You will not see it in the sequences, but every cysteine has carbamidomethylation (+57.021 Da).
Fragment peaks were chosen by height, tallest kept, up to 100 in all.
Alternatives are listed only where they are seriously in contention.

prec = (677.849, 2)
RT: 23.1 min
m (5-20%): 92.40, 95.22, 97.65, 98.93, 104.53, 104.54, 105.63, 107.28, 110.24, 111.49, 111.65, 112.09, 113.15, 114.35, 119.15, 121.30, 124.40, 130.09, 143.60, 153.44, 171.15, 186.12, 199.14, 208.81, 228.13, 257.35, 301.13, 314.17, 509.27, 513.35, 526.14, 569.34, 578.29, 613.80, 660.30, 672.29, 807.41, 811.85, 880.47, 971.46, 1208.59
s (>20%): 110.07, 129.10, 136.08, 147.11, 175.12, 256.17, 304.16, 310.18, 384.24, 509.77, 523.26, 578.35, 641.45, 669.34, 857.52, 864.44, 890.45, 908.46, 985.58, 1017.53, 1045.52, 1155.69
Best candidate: NLRPYYTHYK (prob. 0.99)
Formula: C64H91N17O16; Share of listed intensity explained: 51%; Cleavages seen: 6 of 9; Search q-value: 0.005; Residues whose order the peaks leave open: N1-L2, P4-Y6
Peak annotations: 110.07 is imm H | 112.09 is imm R-NH3 | 129.10 is y1-H2O | 130.09 is y1-NH3 | 136.08 is imm Y | 147.11 is y1 | 228.13 is b2 | 301.13 is internal HY | 310.18 is y2 | 384.24 is b3 | 523.26 is b8^2+ | 807.41 is b6 | 880.47 is a7 | 890.45 is b7-H2O | 908.46 is b7 | 971.46 is y7 | 1017.53 is a8 | 1045.52 is b8 | 1208.59 is b9

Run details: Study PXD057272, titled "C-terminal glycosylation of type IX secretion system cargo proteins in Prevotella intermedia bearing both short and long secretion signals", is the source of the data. Material from Prevotella intermedia ATCC 25611 = DSM 20706 was analysed. Sample details: strain: ATCC 25611; medium: brain-heart infusion and tryptic soy broth with hemin, vitamin K and cysteine; time: 24 h growth. Cleavage enzyme: trypsin. Run on Orbitrap Fusion Lumos.